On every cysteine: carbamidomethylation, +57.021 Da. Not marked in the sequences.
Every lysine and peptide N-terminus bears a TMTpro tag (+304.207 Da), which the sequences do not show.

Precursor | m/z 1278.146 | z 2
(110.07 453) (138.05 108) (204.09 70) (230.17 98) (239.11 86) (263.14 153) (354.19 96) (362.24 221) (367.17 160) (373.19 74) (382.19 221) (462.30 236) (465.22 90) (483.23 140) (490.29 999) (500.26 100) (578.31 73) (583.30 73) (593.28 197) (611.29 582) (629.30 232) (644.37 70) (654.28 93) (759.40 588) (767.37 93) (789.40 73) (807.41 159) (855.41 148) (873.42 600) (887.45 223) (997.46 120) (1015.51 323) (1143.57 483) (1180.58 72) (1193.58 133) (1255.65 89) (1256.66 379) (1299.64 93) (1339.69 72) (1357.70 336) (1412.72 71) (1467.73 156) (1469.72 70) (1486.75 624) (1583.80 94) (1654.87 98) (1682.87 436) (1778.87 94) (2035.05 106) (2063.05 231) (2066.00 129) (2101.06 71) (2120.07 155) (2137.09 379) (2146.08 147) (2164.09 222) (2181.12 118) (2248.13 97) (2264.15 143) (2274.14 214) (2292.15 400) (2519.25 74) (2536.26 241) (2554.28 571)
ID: GQPGDQQQLTEPVPFHTQPF (99%)
PTMs: only the fixed ones
Molecular formula: C109[13C]7H172N28[15N]2O35
Calculated mass: 2554.2777 Da
Explained intensity: 64%
Backbone bonds with an ion: 14 of 19
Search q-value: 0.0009
Species: Rattus norvegicus
Neutral mass: 2554.277 Da
Peptide ends: one end was not made by the enzyme
Residues the ladder does not order: P3-G4, P14-F15, H16-Q18, P19-F20
Fragment annotation:
(110.07 453)(Imm-H) (138.05 108)(?) (204.09 70)(?) (230.17 98)(?) (239.11 86)(internal-HT) (263.14 153)(y2) (354.19 96)(?) (362.24 221)(b1) (367.17 160)(internal-HTQ) (373.19 74)(y3-H2O) (382.19 221)(internal-PFH) (462.30 236)(a2) (465.22 90)(?) (483.23 140)(internal-PFHT) (490.29 999)(b2) (500.26 100)(?) (578.31 73)(internal-PVPFH) (583.30 73)(?) (593.28 197)(?) (611.29 582)(y5-H2O) (629.30 232)(y5) (644.37 70)(b4) (654.28 93)(internal-PGDQQQ) (759.40 588)(b5) (767.37 93)(?) (789.40 73)(?) (807.41 159)(?) (855.41 148)(y7-H2O) (873.42 600)(y7) (887.45 223)(b6) (997.46 120)(?) (1015.51 323)(b7) (1143.57 483)(b8) (1180.58 72)(y10-H2O) (1193.58 133)(?) (1255.65 89)(?) (1256.66 379)(b9) (1299.64 93)(y11) (1339.69 72)(b10-H2O) (1357.70 336)(b10) (1412.72 71)(y12) (1467.73 156)(?) (1469.72 70)(b11-NH3) (1486.75 624)(b11) (1583.80 94)(b12) (1654.87 98)(a13) (1682.87 436)(b13) (1778.87 94)(y15-H2O) (2035.05 106)(?) (2063.05 231)(?) (2066.00 129)(y18) (2101.06 71)(?) (2120.07 155)(?) (2137.09 379)(?) (2146.08 147)(?) (2164.09 222)(?) (2181.12 118)(?) (2248.13 97)(?) (2264.15 143)(?) (2274.14 214)(?) (2292.15 400)(?) (2519.25 74)(?) (2536.26 241)(?) (2554.28 571)(?)

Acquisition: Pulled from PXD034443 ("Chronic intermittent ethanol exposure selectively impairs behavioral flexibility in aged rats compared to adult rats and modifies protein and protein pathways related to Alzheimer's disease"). Species: Rattus norvegicus. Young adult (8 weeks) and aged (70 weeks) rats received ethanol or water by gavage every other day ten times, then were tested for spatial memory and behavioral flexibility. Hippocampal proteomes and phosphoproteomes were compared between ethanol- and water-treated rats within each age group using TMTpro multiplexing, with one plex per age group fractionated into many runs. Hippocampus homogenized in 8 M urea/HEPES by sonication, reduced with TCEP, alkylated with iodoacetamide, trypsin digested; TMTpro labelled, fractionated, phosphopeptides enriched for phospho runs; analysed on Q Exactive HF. Sample conditions: material: hippocampus; time: young adult (8 weeks old at start); tmt mix: ethanol gavage and water gavage rats; fraction: 17. Digestion: trypsin. The peptides were measured on Q Exactive HF.